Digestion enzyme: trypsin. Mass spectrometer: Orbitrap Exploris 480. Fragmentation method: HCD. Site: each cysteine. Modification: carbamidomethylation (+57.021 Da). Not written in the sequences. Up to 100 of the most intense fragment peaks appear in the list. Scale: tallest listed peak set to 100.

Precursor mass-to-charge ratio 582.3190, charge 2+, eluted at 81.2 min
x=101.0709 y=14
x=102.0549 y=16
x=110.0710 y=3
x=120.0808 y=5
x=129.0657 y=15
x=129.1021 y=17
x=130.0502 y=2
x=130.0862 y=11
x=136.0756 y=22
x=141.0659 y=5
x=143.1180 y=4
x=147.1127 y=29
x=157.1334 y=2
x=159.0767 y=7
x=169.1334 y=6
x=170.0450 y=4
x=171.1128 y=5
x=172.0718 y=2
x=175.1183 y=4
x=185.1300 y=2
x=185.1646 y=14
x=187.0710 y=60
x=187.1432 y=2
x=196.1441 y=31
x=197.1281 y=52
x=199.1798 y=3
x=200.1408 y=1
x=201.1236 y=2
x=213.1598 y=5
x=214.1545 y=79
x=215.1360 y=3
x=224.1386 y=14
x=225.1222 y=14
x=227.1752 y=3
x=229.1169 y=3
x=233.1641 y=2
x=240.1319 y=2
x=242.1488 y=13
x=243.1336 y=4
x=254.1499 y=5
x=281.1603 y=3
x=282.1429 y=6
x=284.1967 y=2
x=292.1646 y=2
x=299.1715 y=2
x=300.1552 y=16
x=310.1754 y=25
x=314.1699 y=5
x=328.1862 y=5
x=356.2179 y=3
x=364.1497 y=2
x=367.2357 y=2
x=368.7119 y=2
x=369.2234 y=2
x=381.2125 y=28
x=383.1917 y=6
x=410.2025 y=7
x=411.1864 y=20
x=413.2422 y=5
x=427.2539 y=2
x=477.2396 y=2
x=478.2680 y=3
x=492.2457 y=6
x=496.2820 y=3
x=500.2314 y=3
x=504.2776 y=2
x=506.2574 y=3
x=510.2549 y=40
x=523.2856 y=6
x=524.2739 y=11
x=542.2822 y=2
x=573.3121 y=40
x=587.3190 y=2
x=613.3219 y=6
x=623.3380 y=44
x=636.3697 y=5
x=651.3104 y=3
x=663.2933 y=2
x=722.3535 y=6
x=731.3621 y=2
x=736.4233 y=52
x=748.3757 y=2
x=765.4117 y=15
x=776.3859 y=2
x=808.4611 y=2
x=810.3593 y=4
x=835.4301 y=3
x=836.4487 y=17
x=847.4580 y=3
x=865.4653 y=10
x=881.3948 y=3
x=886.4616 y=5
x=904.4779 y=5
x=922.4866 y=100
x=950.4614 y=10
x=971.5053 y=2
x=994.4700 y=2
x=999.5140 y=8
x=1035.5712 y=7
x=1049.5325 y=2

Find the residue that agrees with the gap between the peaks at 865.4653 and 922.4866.
The spacing of 57.0213 matches glycine (G), whose residue mass is 57.0215.

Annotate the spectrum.
101.0709 -> a1+, 102.0549 -> immonium E, 129.1021 -> y1-H2O+, 130.0862 -> y1-NH3+, 136.0756 -> immonium Y, 143.1180 -> int. IG-CO, 147.1127 -> y1+, 159.0767 -> int. GE-CO, 171.1128 -> int. IG, 187.0710 -> int. GE, 199.1798 -> int. LI-CO, 214.1545 -> a2+, 224.1386 -> b2-H2O+, 225.1222 -> b2-NH3+, 227.1752 -> int. LI, 242.1488 -> b2+, 243.1336 -> int. EL, 281.1603 -> b3-H2O+, 282.1429 -> b3-NH3+, 292.1646 -> y2-H2O+, 299.1715 -> b3+, 300.1552 -> int. IGE, 310.1754 -> y2+, 314.1699 -> int. IEA, 356.2179 -> int. ELI, 364.1497 -> int. EAY, 368.7119 -> y6++, 381.2125 -> y3+, 410.2025 -> b4-H2O+, 411.1864 -> b4-NH3+, 413.2422 -> int. IGEL, 427.2539 -> int. LIEA, 492.2457 -> y4-H2O+, 510.2549 -> y4+, 523.2856 -> b5-H2O+, 524.2739 -> b5-NH3+, 573.3121 -> parent-H2O++, 623.3380 -> y5+, 636.3697 -> b6-H2O+, 736.4233 -> y6+, 765.4117 -> b7-H2O+, 836.4487 -> b8-H2O+, 847.4580 -> y7-H2O+, 865.4653 -> y7+, 904.4779 -> y8-H2O+, 922.4866 -> y8+, 999.5140 -> b9-H2O+, 1035.5712 -> y9+

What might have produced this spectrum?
{"QIGELIEAYK": "99%"}
Another precursor seems to contribute: VLDLAM(ox)VTER, charge 2, m/z 581.81; its peaks: 175.1183 -> y1+, 213.1598 -> b2+, 328.1862 -> b3+, 504.2776 -> y4+, 651.3104 -> y5+, 722.3535 -> y6+, 835.4301 -> y7+, 950.4614 -> y8+